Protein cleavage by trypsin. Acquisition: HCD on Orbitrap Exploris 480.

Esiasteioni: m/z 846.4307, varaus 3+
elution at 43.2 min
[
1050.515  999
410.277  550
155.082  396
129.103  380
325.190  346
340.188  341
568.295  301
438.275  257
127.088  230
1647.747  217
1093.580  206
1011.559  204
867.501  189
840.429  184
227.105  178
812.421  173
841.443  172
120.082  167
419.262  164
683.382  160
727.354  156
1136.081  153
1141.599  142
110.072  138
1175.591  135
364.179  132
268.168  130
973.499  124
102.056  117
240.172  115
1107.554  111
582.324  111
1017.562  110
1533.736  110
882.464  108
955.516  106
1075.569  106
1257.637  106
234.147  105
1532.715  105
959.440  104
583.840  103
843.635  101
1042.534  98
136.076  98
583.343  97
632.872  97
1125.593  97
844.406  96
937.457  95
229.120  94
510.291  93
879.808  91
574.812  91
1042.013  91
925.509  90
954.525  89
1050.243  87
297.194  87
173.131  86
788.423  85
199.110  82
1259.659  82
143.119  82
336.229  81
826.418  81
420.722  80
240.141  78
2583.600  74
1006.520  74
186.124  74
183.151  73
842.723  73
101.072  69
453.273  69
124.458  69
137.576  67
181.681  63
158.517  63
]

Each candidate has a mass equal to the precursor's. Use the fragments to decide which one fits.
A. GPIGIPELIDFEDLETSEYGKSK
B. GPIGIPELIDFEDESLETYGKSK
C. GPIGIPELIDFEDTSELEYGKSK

Option B.

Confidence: 0.99
Fragment matches: 234.147 is y2; 419.262 is y4; 582.324 is y5; 683.382 is y6; 812.421 is y7; 925.509 is y8; 1141.599 is y10; 1532.715 is y13; 1647.747 is y14; 937.457 is y16^2; 1050.515 is y18^2; 155.082 is b2; 268.168 is b3; 325.190 is b4; 438.275 is b5; 129.103 is y1-18; 1042.013 is y18-17^2; 127.088 is a2; 240.172 is a3; 297.194 is a4; 410.277 is a5; 840.429 is parent-18^3; 340.188 is int(IPE); 453.273 is int(IPEL); 102.056 is imm(E); 120.082 is imm(F); 136.076 is imm(Y)